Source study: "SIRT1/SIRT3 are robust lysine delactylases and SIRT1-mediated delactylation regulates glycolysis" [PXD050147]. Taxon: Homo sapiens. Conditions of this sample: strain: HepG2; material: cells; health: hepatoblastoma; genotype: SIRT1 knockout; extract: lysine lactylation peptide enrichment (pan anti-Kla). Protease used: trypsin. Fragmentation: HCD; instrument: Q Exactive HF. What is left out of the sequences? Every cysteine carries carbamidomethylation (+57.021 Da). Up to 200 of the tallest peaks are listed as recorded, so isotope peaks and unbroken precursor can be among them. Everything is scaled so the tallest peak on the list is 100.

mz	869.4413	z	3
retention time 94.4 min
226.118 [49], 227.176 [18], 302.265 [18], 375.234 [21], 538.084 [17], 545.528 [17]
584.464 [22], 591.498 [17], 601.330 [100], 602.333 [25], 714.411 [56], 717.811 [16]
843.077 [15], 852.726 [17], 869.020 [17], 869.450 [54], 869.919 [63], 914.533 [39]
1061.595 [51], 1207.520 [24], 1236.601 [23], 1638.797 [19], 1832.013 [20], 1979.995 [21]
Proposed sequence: KIEEAM[Oxidation]DGSETPQLFTVLPEK[Lactyl]R [0.40]
Observed mass: 2605.302 Da
Matched peaks:
y2: 375.234
y4: 601.330
y5: 714.411
y7: 914.533
y8: 1061.595
b11: 1207.520
PQ internal: 226.118
y4 M+1: 602.333